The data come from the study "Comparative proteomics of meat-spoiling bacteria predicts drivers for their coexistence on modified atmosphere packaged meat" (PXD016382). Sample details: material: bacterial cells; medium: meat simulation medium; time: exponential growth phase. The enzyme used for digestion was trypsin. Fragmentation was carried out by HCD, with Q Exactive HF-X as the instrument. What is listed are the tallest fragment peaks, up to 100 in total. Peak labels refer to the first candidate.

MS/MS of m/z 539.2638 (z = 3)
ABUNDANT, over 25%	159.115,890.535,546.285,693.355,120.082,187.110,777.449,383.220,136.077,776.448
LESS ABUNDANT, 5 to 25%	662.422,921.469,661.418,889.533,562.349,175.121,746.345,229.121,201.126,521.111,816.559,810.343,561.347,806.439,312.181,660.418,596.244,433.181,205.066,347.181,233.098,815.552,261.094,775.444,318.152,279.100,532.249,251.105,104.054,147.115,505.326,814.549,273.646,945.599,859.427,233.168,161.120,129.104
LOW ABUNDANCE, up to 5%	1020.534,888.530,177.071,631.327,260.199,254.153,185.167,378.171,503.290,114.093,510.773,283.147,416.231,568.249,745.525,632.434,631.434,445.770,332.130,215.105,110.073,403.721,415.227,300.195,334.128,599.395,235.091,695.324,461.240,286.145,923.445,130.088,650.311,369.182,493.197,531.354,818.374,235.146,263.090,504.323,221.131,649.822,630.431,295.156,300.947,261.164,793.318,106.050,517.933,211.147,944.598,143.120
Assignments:
y1 +R: 175.121
y2 +H: 312.181
y3 +A: 383.220
y4 +Y: 546.285
y4(2+): 273.646
y5 +F: 693.355
y5(2+): 347.181
y6 +I: 806.439
y6(2+): 403.721
y7 +D: 921.469
y7(2+): 461.240
y8 +V: 1020.534
y8(2+): 510.773
y10(2+) +DY: 649.822
b2 +M(+15.99)G: 205.066
b3 +L: 318.152
b4 +D: 433.181
b5 +Y: 596.244
b7 +VD: 810.343
y2-NH3: 295.156
b3-CH4SO: 254.153
b4-CH4SO: 369.182
b5-CH4SO: 532.249
b7-CH4SO: 746.345
b8-CH4SO: 859.427
a2: 177.071
a5: 568.249
precursor-CH4SO(3+): 517.933
GLD internal: 286.145
DYV internal: 378.171
DYVD internal: 493.197
imm. M: 104.054
imm. H: 110.073
imm. F: 120.082
imm. Y: 136.077
What it could be:
1. M(+15.99)GLDYVDIFYAHR: 99%
Elemental formula: C74H106N18O21S; Monoisotopic mass: 1614.7501 Da; Error: +12.1 ppm; Bond coverage: 11 of 12; Measured neutral mass: 1614.770 Da